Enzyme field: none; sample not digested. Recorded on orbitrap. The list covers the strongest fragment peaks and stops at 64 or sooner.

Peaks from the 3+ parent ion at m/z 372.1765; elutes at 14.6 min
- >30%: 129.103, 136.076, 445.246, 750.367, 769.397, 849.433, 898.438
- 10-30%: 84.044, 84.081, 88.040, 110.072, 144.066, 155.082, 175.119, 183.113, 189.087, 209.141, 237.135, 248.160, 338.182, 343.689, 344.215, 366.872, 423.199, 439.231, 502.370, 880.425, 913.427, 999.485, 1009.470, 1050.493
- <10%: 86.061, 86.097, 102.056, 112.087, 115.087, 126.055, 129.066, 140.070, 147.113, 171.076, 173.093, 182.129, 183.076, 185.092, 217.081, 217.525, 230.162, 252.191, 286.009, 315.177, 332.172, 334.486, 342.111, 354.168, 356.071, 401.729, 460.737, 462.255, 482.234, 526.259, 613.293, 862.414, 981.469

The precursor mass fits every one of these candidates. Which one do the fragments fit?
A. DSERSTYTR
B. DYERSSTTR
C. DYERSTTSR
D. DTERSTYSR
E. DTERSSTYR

DTERSSTYR, candidate E. Ion matches (b and y): 3 for A, 2 for B, 2 for C, 7 for D and 9 for E.

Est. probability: 0.99
Labelled peaks: 84.044 imm E-H2O; 88.040 a1; 102.056 imm E; 112.087 imm R-NH3; 136.076 imm Y; 175.119 y1; 189.087 a2; 217.081 b2; 338.182 y2; 439.231 y3; 526.259 y4; 613.293 y5; 769.397 y6; 880.425 y7-H2O; 898.438 y7; 981.469 y8-H2O; 999.485 y8